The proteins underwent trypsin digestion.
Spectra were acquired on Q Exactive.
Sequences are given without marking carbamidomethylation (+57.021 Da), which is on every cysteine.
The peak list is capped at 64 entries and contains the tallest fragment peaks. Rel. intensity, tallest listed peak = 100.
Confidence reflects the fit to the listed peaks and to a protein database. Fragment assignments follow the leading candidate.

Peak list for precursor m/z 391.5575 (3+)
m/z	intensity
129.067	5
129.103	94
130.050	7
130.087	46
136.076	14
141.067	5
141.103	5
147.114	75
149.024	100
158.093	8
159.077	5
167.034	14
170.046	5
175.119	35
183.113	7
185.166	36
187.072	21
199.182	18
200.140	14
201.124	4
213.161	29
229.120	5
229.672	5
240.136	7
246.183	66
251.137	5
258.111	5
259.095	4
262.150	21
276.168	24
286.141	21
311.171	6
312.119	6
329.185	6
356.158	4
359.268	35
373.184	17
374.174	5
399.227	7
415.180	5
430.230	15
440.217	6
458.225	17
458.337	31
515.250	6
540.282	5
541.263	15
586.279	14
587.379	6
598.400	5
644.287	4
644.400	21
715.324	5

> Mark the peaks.
y1-H2O at 129.10, y1-NH3 at 130.09, y1 at 147.11, b2-NH3 at 183.11, b2 at 200.14, y4 2+ at 229.67, y2 at 246.18, int. EAG at 258.11, int. GEV at 286.14, b3-H2O at 311.17, b3 at 329.19, y3 at 359.27, int. GEVI at 399.23, a4 at 430.23, b4-H2O at 440.22, b4 at 458.23, y4 at 458.34, b6 at 586.28, y5 at 587.38, y6 at 644.40, b7 at 715.32

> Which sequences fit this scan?
1) AKEEAGEVIVK | confident, 99%

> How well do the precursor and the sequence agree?
The calculated m/z comes out at 391.5556, for an error of +5.0 ppm.